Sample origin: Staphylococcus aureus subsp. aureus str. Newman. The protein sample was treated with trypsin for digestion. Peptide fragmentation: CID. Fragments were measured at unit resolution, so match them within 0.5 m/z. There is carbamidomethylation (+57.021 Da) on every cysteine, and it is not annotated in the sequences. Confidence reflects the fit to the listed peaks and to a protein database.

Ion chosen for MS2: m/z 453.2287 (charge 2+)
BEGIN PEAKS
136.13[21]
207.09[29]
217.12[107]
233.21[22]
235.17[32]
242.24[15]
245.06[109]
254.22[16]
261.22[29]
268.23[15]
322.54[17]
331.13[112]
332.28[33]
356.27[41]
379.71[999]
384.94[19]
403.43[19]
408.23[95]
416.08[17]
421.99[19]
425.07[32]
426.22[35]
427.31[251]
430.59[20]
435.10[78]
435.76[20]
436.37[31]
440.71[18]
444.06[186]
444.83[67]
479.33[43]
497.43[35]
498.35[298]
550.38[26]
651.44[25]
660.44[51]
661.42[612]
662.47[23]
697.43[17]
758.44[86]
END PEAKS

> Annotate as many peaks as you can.
379.71 (y7^2); 661.42 (y6); 498.35 (y5); 427.31 (y4); 444.06 (precursor-H2O^2); 331.13 (y6^2); 245.06 (b2); 217.12 (a2); 408.23 (b3); 758.44 (y7); 479.33 (b4); 356.27 (y3); 550.38 (b5); 662.47 (y6 M+1); 136.13 (imm Y); 242.24 (y2)

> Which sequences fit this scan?
FPYAANGR[+10.0083]
Posterior probability: 0.99